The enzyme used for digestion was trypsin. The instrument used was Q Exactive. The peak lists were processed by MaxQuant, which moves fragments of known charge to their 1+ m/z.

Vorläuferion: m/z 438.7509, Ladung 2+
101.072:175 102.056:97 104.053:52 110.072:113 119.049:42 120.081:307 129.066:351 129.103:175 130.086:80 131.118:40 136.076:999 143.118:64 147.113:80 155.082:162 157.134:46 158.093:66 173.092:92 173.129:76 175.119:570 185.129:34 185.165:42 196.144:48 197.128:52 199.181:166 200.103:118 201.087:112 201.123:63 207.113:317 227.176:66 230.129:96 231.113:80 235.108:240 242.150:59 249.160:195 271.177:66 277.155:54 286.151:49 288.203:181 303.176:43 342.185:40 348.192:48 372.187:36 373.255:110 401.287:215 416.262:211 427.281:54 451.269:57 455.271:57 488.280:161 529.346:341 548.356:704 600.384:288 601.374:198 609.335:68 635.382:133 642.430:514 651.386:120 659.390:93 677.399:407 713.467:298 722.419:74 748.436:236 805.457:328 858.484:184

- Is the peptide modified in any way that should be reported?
  No reportable modification.

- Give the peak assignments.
  175.12 (y1 +R), 288.20 (y2 +L), 401.29 (y3 +L), 548.36 (y4 +F), 677.40 (y5 +E), 748.44 (y6 +A), 805.46 (y7 +G), 129.07 (b2 +AG), 200.10 (b3 +A), 158.09 (y1-17), 271.18 (y2-17), 659.39 (y5-18), 101.07 (a2), 102.06 (E immonium), 120.08 (F immonium)

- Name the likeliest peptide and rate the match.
  1. AGAEFLLR, probability 99%

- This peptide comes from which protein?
  Lanosterol synthase (Tb07.27E10.490, Q57ZG6), residues 225 to 232.

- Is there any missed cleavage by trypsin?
  Missed sites: 0.